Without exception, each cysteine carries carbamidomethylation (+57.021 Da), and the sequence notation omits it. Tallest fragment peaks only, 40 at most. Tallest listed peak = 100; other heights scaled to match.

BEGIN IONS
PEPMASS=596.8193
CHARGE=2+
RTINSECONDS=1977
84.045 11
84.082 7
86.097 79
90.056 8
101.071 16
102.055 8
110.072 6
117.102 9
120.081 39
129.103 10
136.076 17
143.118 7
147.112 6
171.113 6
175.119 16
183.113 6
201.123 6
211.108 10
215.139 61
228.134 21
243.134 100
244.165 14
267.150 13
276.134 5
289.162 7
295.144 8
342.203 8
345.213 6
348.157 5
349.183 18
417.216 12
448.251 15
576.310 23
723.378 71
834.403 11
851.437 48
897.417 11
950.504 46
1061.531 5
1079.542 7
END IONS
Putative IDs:
1. LEVQFQVSSR (prob. 99%)
Molecular formula: C52H85N15O17; Mass error: -0.6 ppm; Bond coverage: 8 of 9; Taxon: Myxococcus xanthus; Order taken from the database: none
What each peak is: 84.045 Imm-E-H2O, 86.097 Imm-L/I, 101.071 Imm-Q, 102.055 Imm-E, 120.081 Imm-F, 175.119 y1, 215.139 a2, 228.134 internal VQ, 243.134 b2, 276.134 internal QF, 342.203 b3, 349.183 y3, 417.216 y7-H2O^2+, 448.251 y4, 576.310 y5, 723.378 y6, 834.403 y7-NH3, 851.437 y7, 950.504 y8, 1061.531 y9-H2O, 1079.542 y9

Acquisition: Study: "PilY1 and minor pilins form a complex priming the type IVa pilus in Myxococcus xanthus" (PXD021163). Biological source: Myxococcus xanthus DK 1622. Sample conditions: strain: DK1622 derivative. Cleavage enzyme: trypsin. Instrument = Q Exactive.